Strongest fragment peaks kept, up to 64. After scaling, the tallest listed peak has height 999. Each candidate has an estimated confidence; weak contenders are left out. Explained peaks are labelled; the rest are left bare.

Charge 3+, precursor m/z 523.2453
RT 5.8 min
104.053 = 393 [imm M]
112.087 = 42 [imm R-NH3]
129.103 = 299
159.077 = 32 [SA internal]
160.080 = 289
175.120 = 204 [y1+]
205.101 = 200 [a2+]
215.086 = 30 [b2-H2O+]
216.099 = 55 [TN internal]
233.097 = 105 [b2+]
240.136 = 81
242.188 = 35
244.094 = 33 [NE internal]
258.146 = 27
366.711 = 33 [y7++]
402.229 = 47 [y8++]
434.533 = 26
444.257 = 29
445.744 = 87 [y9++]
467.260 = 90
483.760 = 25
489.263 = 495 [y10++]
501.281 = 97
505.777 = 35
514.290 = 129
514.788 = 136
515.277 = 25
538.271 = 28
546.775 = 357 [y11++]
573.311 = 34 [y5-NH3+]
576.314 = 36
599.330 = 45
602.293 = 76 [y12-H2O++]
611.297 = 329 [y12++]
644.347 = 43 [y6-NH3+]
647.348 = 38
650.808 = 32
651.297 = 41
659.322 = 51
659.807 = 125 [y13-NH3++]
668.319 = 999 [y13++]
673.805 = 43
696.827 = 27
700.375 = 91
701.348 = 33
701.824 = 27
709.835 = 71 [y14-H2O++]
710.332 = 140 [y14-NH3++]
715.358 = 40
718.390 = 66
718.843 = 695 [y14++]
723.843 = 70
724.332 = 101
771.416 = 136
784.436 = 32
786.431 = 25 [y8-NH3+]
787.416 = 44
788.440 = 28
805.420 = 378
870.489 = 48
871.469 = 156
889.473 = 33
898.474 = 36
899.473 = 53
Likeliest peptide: MTNEDSSAAATASRR - almost certain
Modified residues: none | Chemical formula: C59H102N22O26S | Share of listed intensity explained: 60% | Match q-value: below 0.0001 | From protein: 2,3-bisphosphoglycerate-independent phosphoglycerate mutase (gpmI, A0A8S0X310) | Taxon: Acididesulfobacillus acetoxydans | Order taken from the database: A9-R14

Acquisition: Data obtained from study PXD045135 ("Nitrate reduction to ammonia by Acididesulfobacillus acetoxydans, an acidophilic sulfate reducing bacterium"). Taxonomy: Acididesulfobacillus acetoxydans. Experimental condition: strain: DSM 29876; material: cells; medium: anoxic basal medium with glycerol and yeast extract; time: mid-exponential phase; treatment: sulfate as electron acceptor (20 mM sulfate). The protease used was trypsin. Peptides were fragmented with HCD and the spectra were recorded on Orbitrap Exploris 480.